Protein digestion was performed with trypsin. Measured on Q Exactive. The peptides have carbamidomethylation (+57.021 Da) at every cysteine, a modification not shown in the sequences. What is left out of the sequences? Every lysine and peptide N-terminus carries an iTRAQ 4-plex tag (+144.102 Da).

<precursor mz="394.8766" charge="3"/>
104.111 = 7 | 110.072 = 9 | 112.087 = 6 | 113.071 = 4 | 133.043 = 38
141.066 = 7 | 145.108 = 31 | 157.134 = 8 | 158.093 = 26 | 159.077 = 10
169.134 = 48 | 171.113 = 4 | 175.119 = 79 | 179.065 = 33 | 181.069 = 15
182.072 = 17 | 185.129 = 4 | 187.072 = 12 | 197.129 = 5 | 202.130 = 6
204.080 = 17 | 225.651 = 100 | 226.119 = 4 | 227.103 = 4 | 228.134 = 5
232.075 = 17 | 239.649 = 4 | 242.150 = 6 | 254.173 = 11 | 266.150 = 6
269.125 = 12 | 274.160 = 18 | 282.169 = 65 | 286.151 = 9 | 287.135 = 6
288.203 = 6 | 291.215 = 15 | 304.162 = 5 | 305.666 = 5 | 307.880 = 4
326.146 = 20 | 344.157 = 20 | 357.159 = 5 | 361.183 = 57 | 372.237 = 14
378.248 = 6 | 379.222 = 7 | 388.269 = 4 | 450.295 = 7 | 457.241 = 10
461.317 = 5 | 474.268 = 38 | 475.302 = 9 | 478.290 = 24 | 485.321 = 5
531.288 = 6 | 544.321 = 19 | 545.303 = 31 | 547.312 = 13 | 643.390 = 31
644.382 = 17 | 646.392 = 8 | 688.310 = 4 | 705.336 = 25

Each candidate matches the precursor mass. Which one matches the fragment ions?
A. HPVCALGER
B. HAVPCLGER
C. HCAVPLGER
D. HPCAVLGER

(A)

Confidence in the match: 99%
Peak labels:
Imm-H: 110.072
Imm-R-NH3: 112.087
Imm-C(cam): 133.043
cleaved tag: 145.108
int. AL-CO: 157.134
y1-NH3: 158.093
int. GE-CO: 159.077
int. PV-CO: 169.134
int. LG: 171.113
y1: 175.119
int. AL: 185.129
int. GE: 187.072
int. PV: 197.129
int. CA-CO: 204.080
int. CA: 232.075
b3++: 239.649
int. ALG: 242.150
a1: 254.173
b1: 282.169
y2-H2O: 286.151
y2-NH3: 287.135
y2: 304.162
y3-NH3: 344.157
int. PVC: 357.159
y3: 361.183
b2: 379.222
a3: 450.295
y4-NH3: 457.241
y4: 474.268
b3: 478.290
y5: 545.303
y6-NH3: 688.310
y6: 705.336